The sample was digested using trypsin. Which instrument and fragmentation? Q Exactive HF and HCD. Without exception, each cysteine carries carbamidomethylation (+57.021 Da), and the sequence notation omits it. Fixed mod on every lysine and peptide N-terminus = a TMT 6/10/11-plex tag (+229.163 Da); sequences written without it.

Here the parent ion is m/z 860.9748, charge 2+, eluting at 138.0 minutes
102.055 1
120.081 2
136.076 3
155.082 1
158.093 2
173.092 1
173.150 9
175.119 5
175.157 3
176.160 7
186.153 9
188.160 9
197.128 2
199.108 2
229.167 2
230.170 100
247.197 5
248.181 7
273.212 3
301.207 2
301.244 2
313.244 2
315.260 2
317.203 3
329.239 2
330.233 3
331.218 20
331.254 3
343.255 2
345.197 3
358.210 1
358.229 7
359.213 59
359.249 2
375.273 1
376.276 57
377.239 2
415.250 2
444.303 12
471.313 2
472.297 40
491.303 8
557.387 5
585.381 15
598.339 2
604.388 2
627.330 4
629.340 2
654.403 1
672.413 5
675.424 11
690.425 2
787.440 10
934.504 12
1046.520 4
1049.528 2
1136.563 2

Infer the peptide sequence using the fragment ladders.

Since the precursor at m/z 860.9748 has charge 2+, its neutral mass is 1719.935 Da.

The y series is read from the C-terminus and starts from water plus a proton (19.018):
y1 376.276: +357.258 = K(+229.16)
y2 491.303: +115.027 = D
y3 604.388: +113.085 = L/I
y4 675.424: +71.036 = A
y ion 934.504: +259.080 = possibly C(+57.02) + V, or M + Q (order not shown)
y ion 1049.528: +115.024 = perhaps D
y ion 1136.563: +87.035 = S
Subtracting the last y ion from MH+: 584.38 = a gap of unknown composition

We read the b series from the N-terminus, starting from a proton (1.007):
b1 359.213: +358.206 = E with the terminal +229.16
b2 472.297: +113.084 = L/I
b3 585.381: +113.084 = L/I
b4 672.413: +87.032 = S
b5 787.440: +115.027 = perhaps D
b ion 1046.520: +259.080 = possibly C(+57.02) + V, or M + Q (order not shown)

These steps get as far as ELLS[gap 115.027][gap 259.080]ALDK, leaving the gaps open. Read L as L or I.

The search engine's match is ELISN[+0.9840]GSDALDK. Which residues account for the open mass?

N[+0.9840] weighs 115.027, for the gap of 115.027.
GSD weighs 259.080, for the gap of 259.080.
Its calculated mass is 1719.930 Da, and the precursor gives 1719.935.

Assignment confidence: 0.99
Fragment assignments: 102.06 = Imm-E | 230.17 = intact tag | 331.22 = a1 | 359.21 = b1 | 359.25 = y1-NH3 | 376.28 = y1 | 444.30 = a2 | 472.30 = b2 | 491.30 = y2 | 557.39 = a3 | 585.38 = b3 | 604.39 = y3 | 654.40 = b4-H2O | 672.41 = b4 | 675.42 = y4 | 787.44 = b5 | 934.50 = y7 | 1046.52 = b8 | 1049.53 = y8 | 1136.56 = y9